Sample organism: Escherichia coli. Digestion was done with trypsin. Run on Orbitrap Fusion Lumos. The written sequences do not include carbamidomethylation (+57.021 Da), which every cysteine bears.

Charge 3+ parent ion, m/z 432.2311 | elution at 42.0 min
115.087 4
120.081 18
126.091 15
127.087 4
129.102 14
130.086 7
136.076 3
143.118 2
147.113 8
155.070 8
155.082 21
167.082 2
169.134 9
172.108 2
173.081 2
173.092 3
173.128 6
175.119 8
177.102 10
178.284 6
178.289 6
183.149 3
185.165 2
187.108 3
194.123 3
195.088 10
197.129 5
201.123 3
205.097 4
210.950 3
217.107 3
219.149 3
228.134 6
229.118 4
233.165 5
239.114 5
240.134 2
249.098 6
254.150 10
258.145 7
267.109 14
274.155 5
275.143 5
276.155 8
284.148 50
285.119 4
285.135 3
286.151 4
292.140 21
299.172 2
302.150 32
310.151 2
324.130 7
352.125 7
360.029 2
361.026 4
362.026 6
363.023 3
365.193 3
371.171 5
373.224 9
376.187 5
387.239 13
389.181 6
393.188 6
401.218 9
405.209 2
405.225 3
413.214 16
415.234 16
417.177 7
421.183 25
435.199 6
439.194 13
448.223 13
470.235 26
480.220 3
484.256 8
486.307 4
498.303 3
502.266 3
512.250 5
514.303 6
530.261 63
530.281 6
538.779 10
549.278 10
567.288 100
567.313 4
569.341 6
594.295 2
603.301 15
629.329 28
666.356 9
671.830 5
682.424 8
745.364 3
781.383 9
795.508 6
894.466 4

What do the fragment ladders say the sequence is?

The 3+ precursor at m/z 432.2311 corresponds to a neutral mass of 1293.671 Da.

y series, read from the C-terminus, beginning at water plus a proton (19.018):
y1 147.113: +128.095 = K
y2 276.155: +129.042 = E
y3 413.214: +137.059 = H
y4 470.235: +57.021 = G
y5 567.288: +97.053 = P
y6 666.356: +99.068 = V
y7 781.383: +115.027 = D
y8 894.466: +113.083 = L/I
From the final y ion to the full peptide (MH+): 400.21 = an open gap

b series from the N-terminal end, starting value H+ (1.007):
b2 197.129: +196.122 = a gap that may be P + V (this step gives no order)
b3 254.150: +57.021 = G
b4 401.218: +147.068 = F
b5 514.303: +113.085 = L/I
b6 629.329: +115.026 = D

Putting the steps together: (196.122 Da)GFLDVPGHEK. This is not a full sequence. Read L as L or I.

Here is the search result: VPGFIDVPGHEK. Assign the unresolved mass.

- VP: calculated 196.121, observed 196.122
Whole peptide: calculated 1293.672 Da, measured 1293.671.

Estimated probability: 99%
Assignments: [(120.081, "F immonium"), (129.102, "y1-H2O"), (130.086, "y1-NH3"), (147.113, "y1"), (169.134, "a2"), (197.129, "b2"), (254.150, "b3"), (258.145, "y2-H2O"), (275.143, "y5-H2O²⁺"), (276.155, "y2"), (284.148, "y5²⁺"), (292.140, "PGH internal"), (302.150, "PGF internal"), (324.130, "GHE internal"), (373.224, "a4"), (376.187, "FID internal"), (401.218, "b4"), (413.214, "y3"), (415.234, "PGFI internal"), (421.183, "PGHE internal"), (470.235, "y4"), (486.307, "a5"), (514.303, "b5"), (530.261, "PGFID internal"), (549.278, "y5-H2O"), (567.288, "y5"), (629.329, "b6"), (666.356, "y6"), (781.383, "y7"), (894.466, "y8")]